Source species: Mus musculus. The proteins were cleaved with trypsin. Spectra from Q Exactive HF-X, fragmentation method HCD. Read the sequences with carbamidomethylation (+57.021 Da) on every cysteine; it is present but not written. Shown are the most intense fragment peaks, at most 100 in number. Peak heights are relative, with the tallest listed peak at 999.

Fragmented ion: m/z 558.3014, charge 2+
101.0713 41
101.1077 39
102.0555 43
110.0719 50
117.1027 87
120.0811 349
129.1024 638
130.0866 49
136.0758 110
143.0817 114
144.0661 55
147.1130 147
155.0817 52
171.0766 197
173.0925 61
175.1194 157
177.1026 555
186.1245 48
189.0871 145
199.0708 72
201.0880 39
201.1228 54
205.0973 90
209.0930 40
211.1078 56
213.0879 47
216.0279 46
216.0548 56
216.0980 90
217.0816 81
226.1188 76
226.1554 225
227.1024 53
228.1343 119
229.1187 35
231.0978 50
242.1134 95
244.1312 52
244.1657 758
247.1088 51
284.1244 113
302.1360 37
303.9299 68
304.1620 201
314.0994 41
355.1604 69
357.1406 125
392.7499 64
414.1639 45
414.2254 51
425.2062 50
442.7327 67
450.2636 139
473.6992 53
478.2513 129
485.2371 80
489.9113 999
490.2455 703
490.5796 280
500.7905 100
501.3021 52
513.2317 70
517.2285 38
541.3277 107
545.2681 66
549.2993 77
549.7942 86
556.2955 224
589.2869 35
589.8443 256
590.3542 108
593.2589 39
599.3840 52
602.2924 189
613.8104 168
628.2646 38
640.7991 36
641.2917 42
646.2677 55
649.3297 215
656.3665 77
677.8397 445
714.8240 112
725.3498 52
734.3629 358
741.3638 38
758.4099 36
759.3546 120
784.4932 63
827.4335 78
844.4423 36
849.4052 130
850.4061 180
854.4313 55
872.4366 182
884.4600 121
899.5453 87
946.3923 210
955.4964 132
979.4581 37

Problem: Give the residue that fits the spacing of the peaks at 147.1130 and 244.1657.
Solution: Taking the difference yields 97.0527, in agreement with proline (P), residue mass 97.0528.

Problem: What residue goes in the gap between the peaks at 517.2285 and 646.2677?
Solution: It works out to 129.0392, which fits glutamate (E) (residue mass 129.0426).

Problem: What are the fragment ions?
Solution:
| m/z | ion |
|---|---|
| 147.1130 | y1 +K |
| 244.1657 | y2 +P |
| 784.4932 | y7 |
| 392.7499 | y7++ |
| 450.2636 | y8++ +D |
| 500.7905 | y9++ +T |
| 217.0816 | b2 +DT |
| 517.2285 | b5 +DGK |
| 646.2677 | b6 +E |
| 759.3546 | b7 +L |
| 872.4366 | b8 +L |
| 129.1024 | y1-H2O |
| 130.0866 | y1-NH3 |
| 226.1554 | y2-H2O |
| 199.0708 | b2-H2O |
| 314.0994 | b3-H2O |
| 854.4313 | b8-H2O |
| 189.0871 | a2 |
| 844.4423 | a8 |
| 549.2993 | precursor-H2O++ |
| 101.1077 | imm. K |
| 102.0555 | imm. E |

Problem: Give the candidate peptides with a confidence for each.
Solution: DTDGKELLPK
Probability correct: 99%

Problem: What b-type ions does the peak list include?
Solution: b2, b5, b6, b7 and b8.

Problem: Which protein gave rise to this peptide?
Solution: 6-phosphogluconate dehydrogenase, decarboxylating (Pgd, Q9DCD0), residues 244 to 253.